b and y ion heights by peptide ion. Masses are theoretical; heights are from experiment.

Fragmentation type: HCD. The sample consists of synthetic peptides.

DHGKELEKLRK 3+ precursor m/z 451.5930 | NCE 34
550.8430 / 100 (y9^2+); 253.0931 / 75 (b2); 147.1128 / 62 (y1)
416.2980 / 43 (y3); 544.3929 / 32 (y4); 673.4355 / 28 (y5)
272.7001 / 24 (y4^2+); 915.5622 / 18 (y7); 603.8331 / 17 (b10^2+)
786.5196 / 17 (y6)

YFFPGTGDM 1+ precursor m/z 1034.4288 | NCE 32
577.2286 / 100 (y6); 724.2971 / 18 (y7); 311.1390 / 16 (b2)
423.1544 / 6 (y4); 480.1759 / 5 (y5); 265.0853 / 4 (y2)

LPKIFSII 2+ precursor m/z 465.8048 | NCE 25
686.4236 / 100 (b6); 409.2627 / 98 (y7^2+); 799.5076 / 92 (b7)
817.5182 / 85 (y7); 132.1019 / 77 (y1); 720.4655 / 27 (y6)
245.1860 / 23 (y2); 599.3915 / 10 (b5); 211.1441 / 8 (b2)
343.7154 / 7 (b6^2+); 400.2574 / 7 (b7^2+); 452.3231 / 7 (b4)
479.2864 / 6 (y4); 339.2391 / 5 (b3)

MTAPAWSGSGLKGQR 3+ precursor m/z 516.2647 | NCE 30
622.3307 / 100 (y12^2+); 657.8493 / 37 (y13^2+); 538.2858 / 31 (y10^2+)
573.8044 / 26 (y11^2+); 889.4850 / 25 (y9); 708.3731 / 14 (y14^2+)
802.4530 / 14 (y8); 233.0954 / 11 (b2); 1075.5643 / 11 (y10)
445.2462 / 9 (y9^2+); 360.1990 / 6 (y3); 1146.6014 / 5 (y11)
488.2939 / 4 (y4); 745.4315 / 4 (y7); 175.1190 / 3 (y1)
401.7301 / 3 (y8^2+); 1243.6542 / 2 (y12)

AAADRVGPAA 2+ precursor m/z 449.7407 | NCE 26
756.3999 / 100 (y8); 143.0815 / 37 (b2); 641.3365 / 26 (b7)
685.3628 / 25 (y7); 414.2221 / 16 (y9^2+); 369.6983 / 15 (b8^2+)
827.4370 / 13 (y9); 584.3151 / 10 (b6); 258.1448 / 9 (y3)
315.1663 / 8 (y4); 405.2169 / 8 (b9^2+); 485.2467 / 7 (b5)
809.4265 / 7 (b9); 570.3358 / 6 (y6); 738.3893 / 6 (b8)
378.7036 / 5 (y8^2+); 214.1186 / 4 (b3); 321.1719 / 4 (b7^2+)

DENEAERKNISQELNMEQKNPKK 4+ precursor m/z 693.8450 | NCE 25
843.4344 / 100 (y21^3+); 762.4059 / 60 (y19^3+); 787.4037 / 60 (y13^2+)
876.0891 / 60 (b22^3+); 147.1128 / 40 (y1); 245.0768 / 40 (b2)
600.2862 / 40 (b10^2+); 805.4200 / 40 (y20^3+); 885.9163 / 40 (b15^2+)
772.3528 / 20 (b13^2+)

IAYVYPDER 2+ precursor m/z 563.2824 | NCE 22
679.3046 / 100 (y5); 471.2218 / 55 (y7^2+); 516.2413 / 55 (y4)
348.1918 / 49 (b3); 941.4363 / 48 (y7); 185.1284 / 45 (b2)
778.3730 / 41 (y6); 447.2602 / 27 (b4); 304.1616 / 16 (y2)
1012.4734 / 14 (y8); 610.3235 / 10 (b5); 340.1559 / 5 (y5^2+)
506.7404 / 3 (y8^2+); 419.1885 / 2 (y3); 175.1190 / 1 (y1)

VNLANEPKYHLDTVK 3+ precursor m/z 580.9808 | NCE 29
764.4119 / 100 (y13^2+); 707.8699 / 87 (y12^2+); 214.1186 / 74 (b2)
821.4334 / 71 (y14^2+); 550.8086 / 37 (y9^2+); 672.3513 / 37 (y11^2+)
1100.6099 / 20 (y9); 147.1128 / 17 (y1); 327.2027 / 13 (b3)
347.2289 / 12 (y3); 712.3988 / 9 (y6); 875.4622 / 9 (y7)
462.2558 / 7 (y4); 246.1812 / 4 (y2); 748.3806 / 4 (b13^2+)
615.3299 / 3 (y10^2+); 398.2398 / 2 (b4); 438.2347 / 2 (y7^2+)
641.3253 / 2 (b6); 1003.5571 / 2 (y8); 1229.6525 / 2 (y10)
1343.6954 / 2 (y11); 356.7030 / 1 (y6^2+); 502.2822 / 1 (y8^2+)
697.8568 / 1 (b12^2+)

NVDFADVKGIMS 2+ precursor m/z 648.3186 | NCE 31
214.1186 / 100 (b2); 1082.5187 / 71 (y10); 329.1456 / 58 (b3)
535.2908 / 43 (y5); 820.4233 / 33 (y8); 237.0903 / 31 (y2)
634.3593 / 26 (y6); 749.3862 / 23 (y7); 967.4918 / 23 (y9)
946.4629 / 18 (b9); 1059.5470 / 18 (b10); 106.0499 / 11 (y1)
476.2140 / 7 (b4); 662.2780 / 7 (b6); 761.3464 / 7 (b7)
547.2511 / 5 (b5); 473.7351 / 2 (b9^2+)